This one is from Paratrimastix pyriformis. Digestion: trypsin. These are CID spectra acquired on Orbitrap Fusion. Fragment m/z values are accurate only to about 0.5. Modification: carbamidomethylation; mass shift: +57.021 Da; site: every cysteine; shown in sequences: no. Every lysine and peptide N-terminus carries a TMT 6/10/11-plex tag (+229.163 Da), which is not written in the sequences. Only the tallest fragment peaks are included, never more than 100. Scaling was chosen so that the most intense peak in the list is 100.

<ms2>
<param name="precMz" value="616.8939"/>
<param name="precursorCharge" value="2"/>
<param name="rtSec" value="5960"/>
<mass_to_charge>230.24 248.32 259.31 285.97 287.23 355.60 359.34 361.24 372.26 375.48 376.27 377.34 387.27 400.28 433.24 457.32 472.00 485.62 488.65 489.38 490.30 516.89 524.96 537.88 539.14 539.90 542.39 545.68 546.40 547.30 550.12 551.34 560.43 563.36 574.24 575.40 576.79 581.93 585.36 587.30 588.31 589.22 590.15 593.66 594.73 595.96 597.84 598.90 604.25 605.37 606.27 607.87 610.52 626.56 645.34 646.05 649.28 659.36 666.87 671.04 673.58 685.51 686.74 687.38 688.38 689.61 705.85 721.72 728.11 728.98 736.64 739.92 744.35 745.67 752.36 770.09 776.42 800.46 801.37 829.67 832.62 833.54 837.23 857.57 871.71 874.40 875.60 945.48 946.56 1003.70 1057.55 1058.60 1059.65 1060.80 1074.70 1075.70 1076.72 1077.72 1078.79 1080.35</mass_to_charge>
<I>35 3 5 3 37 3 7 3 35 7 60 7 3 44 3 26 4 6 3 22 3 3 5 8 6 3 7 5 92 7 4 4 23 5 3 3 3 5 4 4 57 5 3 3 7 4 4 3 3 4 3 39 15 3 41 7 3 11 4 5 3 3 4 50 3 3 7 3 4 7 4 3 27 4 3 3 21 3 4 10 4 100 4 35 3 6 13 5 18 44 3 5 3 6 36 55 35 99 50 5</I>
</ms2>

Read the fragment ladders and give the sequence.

Charge 2+ and m/z 616.8939 put the neutral mass of the precursor at 1231.773 Da.

Series: y; read from: C-terminus; start: water plus a proton (19.018):
y1 376.27: +357.25 = K(+229.16)
y2 489.38: +113.11 = L/I
y3 546.40: +57.02 = G
y4 645.34: +98.94 = V
y5 776.42: +131.08 = M
y6 833.54: +57.12 = G
y7 946.56: +113.02 = L/I
From: last y ion; to: whole peptide (MH+); difference: 286.22 = G with the terminal +229.16

b series read N-terminus first; origin at a proton (1.007):
b1 287.23: +286.22 = G with the terminal +229.16
b2 400.28: +113.05 = L/I
b3 457.32: +57.04 = G
b4 588.31: +130.99 = M
b5 687.38: +99.07 = V
b6 744.35: +56.97 = G
b7 857.57: +113.22 = L/I
(MH+ - H2O) less the final b ion: 357.20 = K(+229.16)

Calculated mass 1231.773 Da; matched peptide GIGMVGLK. These steps cannot tell L from I.

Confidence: high
Matched peaks: {"y6": 833.54, "y3": 546.40, "y1": 376.27, "b4": 588.31, "b5": 687.38, "b2": 400.28, "y4": 645.34, "prec-H2O(2+)": 607.87, "b1": 287.23, "a2": 372.26, "b7": 857.57, "b6": 744.35, "b3": 457.32, "a4": 560.43, "y2": 489.38, "y5": 776.42, "y7": 946.56, "a5": 659.36, "y3 M+1": 547.30, "y1 M+1": 377.34, "b4 M+1": 589.22, "b5 M+1": 688.38, "y2 M+1": 490.30}